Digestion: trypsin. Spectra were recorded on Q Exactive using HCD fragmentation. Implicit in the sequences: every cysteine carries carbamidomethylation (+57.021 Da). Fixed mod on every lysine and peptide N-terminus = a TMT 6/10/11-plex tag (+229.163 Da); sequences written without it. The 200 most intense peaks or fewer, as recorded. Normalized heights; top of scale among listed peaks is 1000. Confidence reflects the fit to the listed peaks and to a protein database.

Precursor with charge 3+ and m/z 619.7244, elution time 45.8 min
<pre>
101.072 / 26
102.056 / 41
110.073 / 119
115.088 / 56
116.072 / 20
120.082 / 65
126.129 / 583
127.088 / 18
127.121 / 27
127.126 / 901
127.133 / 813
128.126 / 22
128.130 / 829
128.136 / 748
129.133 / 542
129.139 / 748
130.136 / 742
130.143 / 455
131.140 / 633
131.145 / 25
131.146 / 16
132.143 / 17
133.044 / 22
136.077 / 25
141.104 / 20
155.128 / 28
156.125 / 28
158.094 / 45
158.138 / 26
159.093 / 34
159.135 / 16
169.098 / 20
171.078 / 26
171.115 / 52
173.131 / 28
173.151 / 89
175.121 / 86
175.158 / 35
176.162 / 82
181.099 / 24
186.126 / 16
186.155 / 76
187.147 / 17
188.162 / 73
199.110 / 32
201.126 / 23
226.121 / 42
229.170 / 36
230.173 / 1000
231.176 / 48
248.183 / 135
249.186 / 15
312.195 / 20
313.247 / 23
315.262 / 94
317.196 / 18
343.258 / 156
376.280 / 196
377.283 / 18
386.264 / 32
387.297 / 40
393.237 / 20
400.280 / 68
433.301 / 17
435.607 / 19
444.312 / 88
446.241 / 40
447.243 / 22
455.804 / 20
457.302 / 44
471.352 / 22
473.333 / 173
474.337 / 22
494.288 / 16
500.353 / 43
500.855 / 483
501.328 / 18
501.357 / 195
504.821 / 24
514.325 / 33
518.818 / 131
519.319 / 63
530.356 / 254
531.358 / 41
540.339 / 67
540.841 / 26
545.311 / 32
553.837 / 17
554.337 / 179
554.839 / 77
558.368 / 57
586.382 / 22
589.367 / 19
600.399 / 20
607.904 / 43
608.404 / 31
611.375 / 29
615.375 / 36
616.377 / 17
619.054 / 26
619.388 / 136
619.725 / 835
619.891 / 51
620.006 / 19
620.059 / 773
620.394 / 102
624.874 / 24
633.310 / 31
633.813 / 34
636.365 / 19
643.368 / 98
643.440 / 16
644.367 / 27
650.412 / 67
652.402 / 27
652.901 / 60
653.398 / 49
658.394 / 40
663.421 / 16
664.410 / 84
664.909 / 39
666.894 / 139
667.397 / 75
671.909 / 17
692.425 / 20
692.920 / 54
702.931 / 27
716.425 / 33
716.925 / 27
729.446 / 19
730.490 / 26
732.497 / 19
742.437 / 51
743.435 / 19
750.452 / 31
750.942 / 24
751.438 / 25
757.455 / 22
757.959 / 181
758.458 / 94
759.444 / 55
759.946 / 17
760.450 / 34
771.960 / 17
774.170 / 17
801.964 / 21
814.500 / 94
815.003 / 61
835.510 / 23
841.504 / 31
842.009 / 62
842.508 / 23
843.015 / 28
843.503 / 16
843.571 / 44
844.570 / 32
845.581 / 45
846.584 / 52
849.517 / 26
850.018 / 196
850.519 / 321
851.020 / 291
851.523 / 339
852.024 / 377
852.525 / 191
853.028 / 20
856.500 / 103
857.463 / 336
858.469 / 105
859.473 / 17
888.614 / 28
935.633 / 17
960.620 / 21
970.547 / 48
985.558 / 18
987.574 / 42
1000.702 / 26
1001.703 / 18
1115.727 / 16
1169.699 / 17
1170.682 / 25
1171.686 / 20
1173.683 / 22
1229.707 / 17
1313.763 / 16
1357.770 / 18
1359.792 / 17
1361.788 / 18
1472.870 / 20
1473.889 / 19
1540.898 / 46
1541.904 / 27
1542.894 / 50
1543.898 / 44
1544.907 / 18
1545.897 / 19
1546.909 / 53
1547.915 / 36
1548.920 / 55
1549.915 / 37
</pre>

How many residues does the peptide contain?
It has 12 residues.

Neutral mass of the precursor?
The calculation (m/z − 1.00728) × 3 returns 1856.151 Da.

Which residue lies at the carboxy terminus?
K (lysine).

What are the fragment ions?
376.280 -> y1, 473.333 -> y2, 530.356 -> y3, 444.312 -> y4++, 1000.702 -> y5, 500.855 -> y5++, 1115.727 -> y6, 558.368 -> y6++, 607.904 -> y7++, 729.446 -> y10++, 757.959 -> y11++, 343.258 -> b1, 400.280 -> b2, 457.302 -> b3, 514.325 -> b4, 643.368 -> b5, 742.437 -> b6, 857.463 -> b7, 970.547 -> b8, 664.410 -> b9++, 692.920 -> b10++, 663.421 -> y8-H2O++, 692.425 -> y9-NH3++, 315.262 -> a1, 615.375 -> a5, 619.725 -> precursor+++, 586.382 -> DLK internal, 102.056 -> Imm-E, 230.173 -> tag ion, 126.129 -> tag reporter, 127.121 -> tag reporter, 127.126 -> tag reporter, 127.133 -> tag reporter, 128.126 -> tag reporter, 128.130 -> tag reporter, 128.136 -> tag reporter, 129.133 -> tag reporter, 129.139 -> tag reporter, 130.136 -> tag reporter, 130.143 -> tag reporter, 131.140 -> tag reporter, 131.145 -> tag reporter, 131.146 -> tag reporter, 132.143 -> tag reporter isotope, 231.176 -> tag ion isotope, 377.283 -> y1 isotope, 474.337 -> y2 isotope, 501.357 -> y5++ isotope, 531.358 -> y3 isotope, 608.404 -> y7++ isotope, 616.377 -> a5 isotope, 620.059 -> precursor+++ isotope, 620.394 -> precursor+++ 2nd isotope, 644.367 -> b5 isotope, 664.909 -> b9++ isotope, 743.435 -> b6 isotope, 758.458 -> y11++ isotope, 858.469 -> b7 isotope, 859.473 -> b7 2nd isotope, 1001.703 -> y5 isotope

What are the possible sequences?
LGGGEVDLKGPK (0.99)

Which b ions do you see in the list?
b1, b2, b3, b4, b5, b6, b7, b8, b9 and b10.

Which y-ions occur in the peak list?
y1, y2, y3, y4, y5, y6, y7, y10 and y11.

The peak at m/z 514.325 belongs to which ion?
m/z 514.325 is due to b4, that is, the first 4 residues (LGGG), charge 1+.